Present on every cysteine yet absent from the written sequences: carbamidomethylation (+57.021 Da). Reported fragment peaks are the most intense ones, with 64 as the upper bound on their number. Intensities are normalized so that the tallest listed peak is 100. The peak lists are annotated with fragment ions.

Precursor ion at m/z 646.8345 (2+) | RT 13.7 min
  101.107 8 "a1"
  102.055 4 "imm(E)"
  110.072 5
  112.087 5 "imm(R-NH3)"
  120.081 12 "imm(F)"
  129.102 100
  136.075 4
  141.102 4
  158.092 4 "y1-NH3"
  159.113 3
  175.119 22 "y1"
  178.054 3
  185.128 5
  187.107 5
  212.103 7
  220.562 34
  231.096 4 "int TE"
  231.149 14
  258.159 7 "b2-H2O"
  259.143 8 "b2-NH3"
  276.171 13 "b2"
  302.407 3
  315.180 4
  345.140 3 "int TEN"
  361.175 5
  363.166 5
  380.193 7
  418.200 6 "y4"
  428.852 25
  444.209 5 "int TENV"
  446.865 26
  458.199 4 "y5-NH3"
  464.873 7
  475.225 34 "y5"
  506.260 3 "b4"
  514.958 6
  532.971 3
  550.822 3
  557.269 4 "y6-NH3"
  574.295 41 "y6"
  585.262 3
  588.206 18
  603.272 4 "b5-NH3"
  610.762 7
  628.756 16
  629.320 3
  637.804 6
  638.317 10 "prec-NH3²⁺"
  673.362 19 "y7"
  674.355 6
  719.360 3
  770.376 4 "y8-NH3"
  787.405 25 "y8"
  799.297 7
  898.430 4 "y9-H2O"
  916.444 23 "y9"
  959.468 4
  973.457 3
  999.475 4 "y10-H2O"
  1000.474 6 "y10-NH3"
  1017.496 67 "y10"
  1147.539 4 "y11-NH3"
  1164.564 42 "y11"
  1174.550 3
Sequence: KFTENVVGGGER
Confidence: very high
Other possibilities: none
Matched intensity: 53%; Protein's organism: Saccharomyces cerevisiae; Precursor neutral mass: 1291.654 Da

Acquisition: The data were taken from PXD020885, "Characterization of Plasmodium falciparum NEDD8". Taxonomy: Saccharomyces cerevisiae. Recorded for this sample: strain: BY4741; material: anti-HA immunoprecipitate of cell lysate; genotype: rub1 deletion expressing HA-tagged P. falciparum NEDD8; treatment: anti-HA immunoprecipitation; medium: YPD; extract: in-gel tryptic digest. Cleavage enzyme: trypsin. Tandem mass spectra were obtained on Q Exactive HF by means of HCD fragmentation.